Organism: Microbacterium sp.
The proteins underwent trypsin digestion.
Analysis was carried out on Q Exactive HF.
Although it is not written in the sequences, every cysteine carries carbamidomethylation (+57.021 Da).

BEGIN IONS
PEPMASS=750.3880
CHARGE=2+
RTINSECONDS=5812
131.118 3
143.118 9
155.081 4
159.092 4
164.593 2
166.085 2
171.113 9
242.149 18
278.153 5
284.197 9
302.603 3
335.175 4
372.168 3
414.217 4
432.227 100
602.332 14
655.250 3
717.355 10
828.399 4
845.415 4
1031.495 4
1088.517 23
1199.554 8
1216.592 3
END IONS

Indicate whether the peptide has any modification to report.
No modification to report.

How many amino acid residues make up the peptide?
14 amino acid residues.

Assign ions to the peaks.
278.153 y2 +MK | 335.175 y3 +G | 432.227 y4 +P | 602.332 y6 +GI | 717.355 y7 +D | 845.415 y8 +Q | 1031.495 y9 +W | 1088.517 y10 +G | 171.113 b2 +GL | 284.197 b3 +I | 414.217 y4-H2O | 1199.554 y11-NH3 | 143.118 a2 | 155.081 int. PG | 242.149 int. IQ | 372.168 int. QGW | 159.092 immonium W

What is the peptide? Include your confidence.
GLIQGWQDGIPGMK [99%]

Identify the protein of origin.
Peptidyl-prolyl cis-trans isomerase (DC432_01980, A0A147F800, Microbacterium testaceum), residues 70 to 83; number of other genes with the same peptide: 2.